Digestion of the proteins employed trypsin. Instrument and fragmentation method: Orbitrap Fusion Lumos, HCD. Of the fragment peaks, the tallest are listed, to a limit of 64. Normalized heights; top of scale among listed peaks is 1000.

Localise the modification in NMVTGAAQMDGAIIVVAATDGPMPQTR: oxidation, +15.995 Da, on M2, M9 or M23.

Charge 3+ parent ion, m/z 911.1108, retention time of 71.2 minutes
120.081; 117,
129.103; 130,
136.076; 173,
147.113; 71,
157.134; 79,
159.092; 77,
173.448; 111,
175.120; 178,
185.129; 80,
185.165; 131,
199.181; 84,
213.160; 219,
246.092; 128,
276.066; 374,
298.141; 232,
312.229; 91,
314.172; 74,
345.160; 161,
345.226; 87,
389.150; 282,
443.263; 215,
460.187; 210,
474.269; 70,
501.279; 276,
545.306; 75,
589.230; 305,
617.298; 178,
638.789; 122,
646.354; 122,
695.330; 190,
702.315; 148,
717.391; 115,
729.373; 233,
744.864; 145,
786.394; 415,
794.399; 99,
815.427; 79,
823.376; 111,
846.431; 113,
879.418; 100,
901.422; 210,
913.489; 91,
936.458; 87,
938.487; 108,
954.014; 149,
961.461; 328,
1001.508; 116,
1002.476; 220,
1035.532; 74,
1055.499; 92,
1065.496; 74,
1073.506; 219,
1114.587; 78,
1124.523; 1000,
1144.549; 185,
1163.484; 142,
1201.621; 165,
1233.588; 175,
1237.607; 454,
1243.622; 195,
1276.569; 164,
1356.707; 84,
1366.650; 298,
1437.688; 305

Position of the modification: M9. Written out: NMVTGAAQM(ox)DGAIIVVAATDGPMPQTR. Placement on M9 fits b2 at 246.092 and b3 at 345.160; placement on M2 does not. With the modification on M9 there is a fit to y6 at 729.373, y7 at 786.394 and y9 at 1002.476; with it on M23 there is not.

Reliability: almost certain, 99%
Fragment annotation: 786.39 [y7] | 501.28 [y4] | 729.37 [y6] | 1002.48 [y9] | 1073.51 [y10] | 901.42 [y8] | 1243.62 [y12] | 1144.55 [y11] | 175.12 [y1] | 1276.57 [b13] | 345.16 [b3] | 1163.48 [b12] | 246.09 [b2] | 1055.50 [y10-H2O] | 312.23 [internal IVV]